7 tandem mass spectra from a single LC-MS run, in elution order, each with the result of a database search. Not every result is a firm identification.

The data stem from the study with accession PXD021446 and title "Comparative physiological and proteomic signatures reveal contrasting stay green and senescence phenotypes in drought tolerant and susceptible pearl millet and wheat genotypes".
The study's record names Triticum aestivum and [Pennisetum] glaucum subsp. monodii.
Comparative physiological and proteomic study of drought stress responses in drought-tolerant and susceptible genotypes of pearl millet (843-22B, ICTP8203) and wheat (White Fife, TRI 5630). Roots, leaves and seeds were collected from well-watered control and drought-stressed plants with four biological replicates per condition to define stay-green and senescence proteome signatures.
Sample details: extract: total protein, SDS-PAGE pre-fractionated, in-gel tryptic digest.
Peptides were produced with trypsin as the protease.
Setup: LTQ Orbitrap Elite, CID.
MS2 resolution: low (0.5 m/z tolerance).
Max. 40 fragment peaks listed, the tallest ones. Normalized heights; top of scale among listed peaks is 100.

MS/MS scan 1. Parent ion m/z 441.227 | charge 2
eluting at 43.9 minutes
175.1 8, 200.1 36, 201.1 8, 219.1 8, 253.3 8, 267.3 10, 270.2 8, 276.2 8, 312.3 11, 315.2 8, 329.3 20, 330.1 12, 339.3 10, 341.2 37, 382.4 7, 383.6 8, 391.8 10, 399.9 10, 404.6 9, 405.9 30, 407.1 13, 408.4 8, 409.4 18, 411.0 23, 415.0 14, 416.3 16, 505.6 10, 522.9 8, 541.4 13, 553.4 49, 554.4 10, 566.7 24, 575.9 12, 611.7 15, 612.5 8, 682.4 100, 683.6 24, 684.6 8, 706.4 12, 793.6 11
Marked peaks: 270.2: y2+, 341.2: y3+, 553.4: y5+, 682.4: y6+, 405.9: y7++, 200.1: b2+, 329.3: b3+, 541.4: b5+, 253.3: y2-NH3+, 312.3: b3-NH3+, 554.4: y5+ iso1, 683.6: y6+ iso1
Putative peptide: AQEIVANH
Assignment confidence: likely, 80%
Neutral mass: 880.439 Da

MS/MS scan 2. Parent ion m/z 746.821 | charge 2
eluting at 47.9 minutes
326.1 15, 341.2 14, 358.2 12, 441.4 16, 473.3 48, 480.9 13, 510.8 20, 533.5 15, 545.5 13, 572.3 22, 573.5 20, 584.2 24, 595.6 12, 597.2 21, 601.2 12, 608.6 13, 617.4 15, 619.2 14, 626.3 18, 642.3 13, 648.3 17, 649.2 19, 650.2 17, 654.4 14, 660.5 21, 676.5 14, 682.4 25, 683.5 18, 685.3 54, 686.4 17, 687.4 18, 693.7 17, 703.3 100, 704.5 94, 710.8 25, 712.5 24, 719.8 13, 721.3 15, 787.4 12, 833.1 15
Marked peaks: 572.3: y5+, 787.4: y7+, 326.1: b3-NH3+, 473.3: b4-NH3+
Putative peptide: QVDM[Oxidation]SETNPADNR
Assignment confidence: toss-up, 60%
Neutral mass: 1491.627 Da

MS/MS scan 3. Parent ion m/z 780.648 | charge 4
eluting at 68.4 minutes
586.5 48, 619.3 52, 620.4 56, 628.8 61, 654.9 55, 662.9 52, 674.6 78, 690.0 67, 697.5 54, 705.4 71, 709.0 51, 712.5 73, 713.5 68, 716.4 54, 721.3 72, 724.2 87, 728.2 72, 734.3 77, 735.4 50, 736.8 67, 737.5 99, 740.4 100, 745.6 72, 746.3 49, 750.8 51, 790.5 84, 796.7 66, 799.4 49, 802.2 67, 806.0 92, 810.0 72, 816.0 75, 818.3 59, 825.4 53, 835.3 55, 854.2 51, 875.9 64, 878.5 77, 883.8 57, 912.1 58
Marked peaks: no assignments
Putative peptide: no reliable match
Neutral mass: 3118.563 Da

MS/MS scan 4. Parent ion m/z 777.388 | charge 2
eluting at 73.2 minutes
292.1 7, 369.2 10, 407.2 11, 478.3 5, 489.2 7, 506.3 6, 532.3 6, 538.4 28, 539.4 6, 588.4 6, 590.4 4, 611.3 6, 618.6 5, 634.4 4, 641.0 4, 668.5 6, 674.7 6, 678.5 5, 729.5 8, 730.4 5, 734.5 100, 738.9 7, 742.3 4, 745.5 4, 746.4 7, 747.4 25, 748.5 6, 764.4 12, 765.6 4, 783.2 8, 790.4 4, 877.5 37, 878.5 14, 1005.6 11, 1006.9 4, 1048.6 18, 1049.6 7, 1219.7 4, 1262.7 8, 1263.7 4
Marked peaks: no assignments
Putative peptide: no confident match
Neutral mass: 1552.761 Da

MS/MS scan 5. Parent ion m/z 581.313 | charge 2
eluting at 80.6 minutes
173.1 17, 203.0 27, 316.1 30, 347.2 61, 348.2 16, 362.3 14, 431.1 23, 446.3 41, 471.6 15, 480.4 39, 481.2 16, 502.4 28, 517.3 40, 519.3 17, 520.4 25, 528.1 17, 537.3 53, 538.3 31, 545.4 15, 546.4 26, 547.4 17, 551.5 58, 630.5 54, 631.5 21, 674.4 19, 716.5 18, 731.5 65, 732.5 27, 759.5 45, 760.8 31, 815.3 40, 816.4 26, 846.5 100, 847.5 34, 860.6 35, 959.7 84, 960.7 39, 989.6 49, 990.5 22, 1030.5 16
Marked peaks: 517.3: y5+, 630.5: y6+, 759.5: y7+, 846.5: y8+, 959.7: y9+, 480.4: y9++, 1030.5: y10+, 203.0: b2+, 316.1: b3+, 631.5: y6+ iso1, 847.5: y8+ iso1, 960.7: y9+ iso1
Putative peptide: MALSELDLAAK
Assignment confidence: near certain, 98%
Modifications: none
Matched intensity: 39%
Bond coverage: 6 of 10
Neutral mass: 1160.611 Da

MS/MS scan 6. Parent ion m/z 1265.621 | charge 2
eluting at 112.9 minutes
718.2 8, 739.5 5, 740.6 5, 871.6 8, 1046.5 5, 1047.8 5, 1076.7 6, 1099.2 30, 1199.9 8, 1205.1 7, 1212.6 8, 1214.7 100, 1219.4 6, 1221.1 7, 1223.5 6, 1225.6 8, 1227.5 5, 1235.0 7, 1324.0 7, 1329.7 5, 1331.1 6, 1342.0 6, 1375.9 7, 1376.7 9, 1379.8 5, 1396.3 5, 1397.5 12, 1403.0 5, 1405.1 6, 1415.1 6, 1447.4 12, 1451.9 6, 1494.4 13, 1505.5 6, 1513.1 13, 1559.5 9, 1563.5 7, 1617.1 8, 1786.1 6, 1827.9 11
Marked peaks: no assignments
Putative peptide: none found
Neutral mass: 2529.227 Da

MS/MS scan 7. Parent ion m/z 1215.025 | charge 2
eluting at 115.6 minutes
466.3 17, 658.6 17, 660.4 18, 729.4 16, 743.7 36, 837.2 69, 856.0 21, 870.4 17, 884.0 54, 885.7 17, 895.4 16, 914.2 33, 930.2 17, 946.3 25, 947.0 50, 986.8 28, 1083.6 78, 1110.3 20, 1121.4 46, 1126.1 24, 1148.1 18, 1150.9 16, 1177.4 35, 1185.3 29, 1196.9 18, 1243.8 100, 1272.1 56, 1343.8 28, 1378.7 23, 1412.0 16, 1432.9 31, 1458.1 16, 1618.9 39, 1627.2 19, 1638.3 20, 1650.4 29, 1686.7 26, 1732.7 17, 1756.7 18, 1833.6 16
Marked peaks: no assignments
Putative peptide: unassigned
Neutral mass: 2428.035 Da